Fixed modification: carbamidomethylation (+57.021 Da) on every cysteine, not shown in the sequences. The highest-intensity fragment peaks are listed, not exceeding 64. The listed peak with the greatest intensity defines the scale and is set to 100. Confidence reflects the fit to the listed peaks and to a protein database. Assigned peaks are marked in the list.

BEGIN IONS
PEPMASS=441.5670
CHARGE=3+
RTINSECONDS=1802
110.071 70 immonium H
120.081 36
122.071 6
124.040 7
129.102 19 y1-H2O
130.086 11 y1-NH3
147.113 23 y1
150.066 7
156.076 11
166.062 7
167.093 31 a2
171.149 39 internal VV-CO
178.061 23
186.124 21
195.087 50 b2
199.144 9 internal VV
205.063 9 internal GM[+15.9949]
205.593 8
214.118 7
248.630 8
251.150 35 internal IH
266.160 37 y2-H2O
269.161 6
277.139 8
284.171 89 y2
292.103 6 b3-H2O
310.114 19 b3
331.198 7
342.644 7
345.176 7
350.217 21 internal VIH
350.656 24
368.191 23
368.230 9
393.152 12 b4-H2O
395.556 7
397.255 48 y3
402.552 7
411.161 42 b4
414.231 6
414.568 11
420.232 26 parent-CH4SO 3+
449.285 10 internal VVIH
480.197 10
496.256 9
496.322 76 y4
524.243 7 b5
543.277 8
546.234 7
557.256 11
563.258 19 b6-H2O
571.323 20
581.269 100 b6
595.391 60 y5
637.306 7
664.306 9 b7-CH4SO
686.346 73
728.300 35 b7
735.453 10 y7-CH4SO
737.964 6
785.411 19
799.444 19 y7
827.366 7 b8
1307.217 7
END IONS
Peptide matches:
1. GHDTIGM[+15.9949]VVIHK | 99%
Chemical formula: C57H95N17O17S; Monoisotopic mass: 1321.6813 Da; From protein: N(4)-(beta-N-acetylglucosaminyl)-L-asparaginase (AGA, P20933); Residues: 203-214; Species: Homo sapiens; Order taken from the database: G1-H2

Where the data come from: The sample was prepared from Homo sapiens. Digestion enzyme: trypsin. Fragment ions were generated by HCD.